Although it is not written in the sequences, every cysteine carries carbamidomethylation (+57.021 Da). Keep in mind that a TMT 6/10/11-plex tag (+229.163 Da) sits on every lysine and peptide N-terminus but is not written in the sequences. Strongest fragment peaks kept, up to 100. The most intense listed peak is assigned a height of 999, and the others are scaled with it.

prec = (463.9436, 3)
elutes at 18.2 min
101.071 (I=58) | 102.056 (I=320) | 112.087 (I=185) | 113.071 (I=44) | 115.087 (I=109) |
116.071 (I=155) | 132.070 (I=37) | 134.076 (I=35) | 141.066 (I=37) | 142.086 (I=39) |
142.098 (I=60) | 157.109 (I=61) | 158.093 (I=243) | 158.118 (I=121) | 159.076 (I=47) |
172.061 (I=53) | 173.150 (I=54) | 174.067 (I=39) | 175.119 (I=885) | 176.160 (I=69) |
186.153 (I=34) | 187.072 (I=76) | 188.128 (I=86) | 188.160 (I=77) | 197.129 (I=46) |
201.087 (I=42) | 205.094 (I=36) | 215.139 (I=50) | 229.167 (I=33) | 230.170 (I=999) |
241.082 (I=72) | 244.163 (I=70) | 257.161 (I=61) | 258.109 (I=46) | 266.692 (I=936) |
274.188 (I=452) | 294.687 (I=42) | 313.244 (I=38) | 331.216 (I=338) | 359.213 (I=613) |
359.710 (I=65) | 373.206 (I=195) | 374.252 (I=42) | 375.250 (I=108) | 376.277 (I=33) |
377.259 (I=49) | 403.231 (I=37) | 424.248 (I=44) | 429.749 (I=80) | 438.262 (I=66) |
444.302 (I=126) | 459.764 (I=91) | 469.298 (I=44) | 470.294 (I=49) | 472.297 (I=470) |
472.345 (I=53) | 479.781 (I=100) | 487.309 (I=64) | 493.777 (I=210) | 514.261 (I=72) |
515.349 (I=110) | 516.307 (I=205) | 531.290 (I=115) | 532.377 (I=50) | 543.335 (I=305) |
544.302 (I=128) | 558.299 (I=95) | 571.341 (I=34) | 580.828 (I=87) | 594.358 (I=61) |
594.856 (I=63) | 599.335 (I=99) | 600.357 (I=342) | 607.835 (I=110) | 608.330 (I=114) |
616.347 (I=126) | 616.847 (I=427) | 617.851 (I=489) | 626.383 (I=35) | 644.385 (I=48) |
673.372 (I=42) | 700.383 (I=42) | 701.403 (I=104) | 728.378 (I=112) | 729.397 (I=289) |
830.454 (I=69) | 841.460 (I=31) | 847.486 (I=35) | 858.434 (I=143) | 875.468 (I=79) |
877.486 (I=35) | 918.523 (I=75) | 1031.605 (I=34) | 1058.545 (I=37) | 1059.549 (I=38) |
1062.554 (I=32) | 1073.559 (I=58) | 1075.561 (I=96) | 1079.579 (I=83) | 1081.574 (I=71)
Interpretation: EIAGEEKR [98%]
Modified residues: only the fixed ones
Molecular formula: C54[13C]8H106N14[15N]2O19
Precursor error: +4.3 ppm
Cleavages seen: 7 of 7
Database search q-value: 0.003
Residues whose order the peaks leave open: none
Marked peaks: 102.056 -> immonium E, 112.087 -> immonium R-NH3, 157.109 -> y_1-H2O, 158.093 -> y_1-NH3, 159.076 -> GE-CO internal, 175.119 -> y_1, 187.072 -> GE internal, 230.170 -> tag ion, 258.109 -> AGE internal, 266.692 -> y_2²⁺, 331.216 -> y_3²⁺, 359.213 -> b_1, 424.248 -> y_5²⁺, 444.302 -> a_2, 459.764 -> y_6²⁺, 469.298 -> EK-H2O internal, 472.297 -> b_2, 487.309 -> EK internal, 515.349 -> y_2-NH3, 516.307 -> y_7²⁺, 532.377 -> y_2, 543.335 -> b_3, 600.357 -> b_4, 616.347 -> EEK internal, 673.372 -> GEEK internal, 701.403 -> a_5, 729.397 -> b_5, 830.454 -> y_5-NH3, 847.486 -> y_5, 858.434 -> b_6, 918.523 -> y_6, 1031.605 -> y_7

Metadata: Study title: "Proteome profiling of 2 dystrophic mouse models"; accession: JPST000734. The sample comes from Mus musculus. The sample: strain: C57BL/6 background; material: tibialis anterior muscle; health: mixed: healthy and Duchenne muscular dystrophy models; time: 16 weeks of age; multiplexed genotypes: wild type, mdx, mdx52 (3 mice each); fraction: IEF fraction 63. The peptides result from digestion with trypsin. Instrument = Q Exactive; fragmentation = HCD.